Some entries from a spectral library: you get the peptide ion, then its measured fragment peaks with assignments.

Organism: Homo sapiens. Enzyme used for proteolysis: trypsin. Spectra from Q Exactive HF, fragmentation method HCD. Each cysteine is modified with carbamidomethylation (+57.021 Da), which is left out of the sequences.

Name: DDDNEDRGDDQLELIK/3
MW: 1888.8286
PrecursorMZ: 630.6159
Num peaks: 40
120.08 260
122.08 121
129.10 724 y1-H2O
130.09 335 y1-NH3
136.08 204
143.12 202
147.11 737 y1
159.08 141
175.12 450
185.06 999
203.07 628 a2
215.10 120
217.60 946
229.12 123
231.06 864 b2
232.14 150
242.15 171 int QL
251.07 191
260.20 409 y2
298.18 130
300.15 136
302.17 170
315.17 138
346.09 126 b3
373.28 248 y3
473.71 124
502.32 229 y4
572.78 205
581.33 131
593.82 242 y10(2+)
598.30 193
612.31 312
615.41 262 y5
651.33 279 y11(2+)
715.85 166 y12(2+)
716.36 210 y12(2+) 13C
772.87 437 y13(2+)
830.39 500 y14(2+)
893.38 167
927.51 212
Reliability: 0.99